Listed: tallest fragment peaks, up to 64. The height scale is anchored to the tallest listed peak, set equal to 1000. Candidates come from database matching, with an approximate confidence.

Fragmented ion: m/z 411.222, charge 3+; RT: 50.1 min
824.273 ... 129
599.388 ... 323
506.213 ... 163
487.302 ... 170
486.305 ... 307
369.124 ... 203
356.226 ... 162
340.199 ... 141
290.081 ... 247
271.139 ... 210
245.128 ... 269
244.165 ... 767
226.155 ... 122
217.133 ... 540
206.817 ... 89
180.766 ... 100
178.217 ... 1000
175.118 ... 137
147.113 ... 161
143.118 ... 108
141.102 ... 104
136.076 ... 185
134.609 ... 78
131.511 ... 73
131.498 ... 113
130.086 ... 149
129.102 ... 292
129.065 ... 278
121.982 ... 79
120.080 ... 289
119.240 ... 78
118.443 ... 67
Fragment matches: y1 (147.113) | y2 (244.165) | y3 (486.305) | y4 (599.388) | b2 (290.081) | y1-H2O (129.102) | y1-NH3 (130.086) | y2-H2O (226.155) | b3-H2O (369.124) | imm(F) (120.080)
Matches:
- EC(cam)PFVIK(gg)PK (prob. 0.99)
Theoretical neutral mass: 1230.6431 Da
Explained intensity: 40%
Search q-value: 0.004
Protein match: E3 ubiquitin-protein ligase HUWE1 (HUWE1, Q7Z6Z7)
Residues: 470-478
Species: Homo sapiens
Order not fixed by the main ion series: E1-C2, P3-V5

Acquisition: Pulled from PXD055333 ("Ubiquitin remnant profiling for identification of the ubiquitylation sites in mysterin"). Sample organism: Homo sapiens. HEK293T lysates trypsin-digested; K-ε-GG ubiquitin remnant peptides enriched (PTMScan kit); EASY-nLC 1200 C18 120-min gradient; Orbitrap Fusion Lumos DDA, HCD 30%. Experimental condition: strain: HEK293T; material: cells; genotype: mysterin RING finger and ATPase mutant (H4014N/K2426A/K2775A) overexpression; extract: K-ε-GG ubiquitin remnant peptide enrichment. Enzyme used for proteolysis: trypsin. Data were collected with HCD fragmentation on Orbitrap Fusion Lumos.